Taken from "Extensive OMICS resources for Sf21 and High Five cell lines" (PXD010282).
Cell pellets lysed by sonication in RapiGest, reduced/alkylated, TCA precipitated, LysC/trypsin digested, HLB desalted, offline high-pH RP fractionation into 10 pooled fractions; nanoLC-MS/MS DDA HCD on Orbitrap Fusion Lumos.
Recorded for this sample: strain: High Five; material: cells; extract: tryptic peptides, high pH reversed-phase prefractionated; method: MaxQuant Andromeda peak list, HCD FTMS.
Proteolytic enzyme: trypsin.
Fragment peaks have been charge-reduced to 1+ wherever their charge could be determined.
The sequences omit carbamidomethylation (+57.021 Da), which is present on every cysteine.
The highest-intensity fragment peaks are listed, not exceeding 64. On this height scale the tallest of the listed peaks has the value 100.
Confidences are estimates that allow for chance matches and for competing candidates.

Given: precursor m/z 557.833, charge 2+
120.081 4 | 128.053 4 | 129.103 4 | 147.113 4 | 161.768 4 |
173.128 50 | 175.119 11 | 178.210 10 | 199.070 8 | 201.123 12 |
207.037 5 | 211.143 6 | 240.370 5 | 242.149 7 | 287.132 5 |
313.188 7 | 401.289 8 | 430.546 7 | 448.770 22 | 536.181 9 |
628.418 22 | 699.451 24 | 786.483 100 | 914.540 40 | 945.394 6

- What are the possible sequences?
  {"SLQSAVQLLR": "99%"}

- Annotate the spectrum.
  {"173.128": "a2", "175.119": "y1", "201.123": "b2", "242.149": "internal LQ", "401.289": "y3", "448.770": "y8-H2O++", "628.418": "y5", "699.451": "y6", "786.483": "y7", "914.540": "y8"}

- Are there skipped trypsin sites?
  No missed cleavages.

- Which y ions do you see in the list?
  y1, y3, y5, y6, y7 and y8.

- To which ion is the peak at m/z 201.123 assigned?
  That peak, m/z 201.123, is b2: the first 2 residues (SL), charge 1+.

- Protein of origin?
  Erythroid differentiation-related factor 1 (LOC118270319, A0A9R0D6K7, Spodoptera frugiperda), residues 1123 to 1132; the same sequence is also encoded elsewhere (other genes: 1).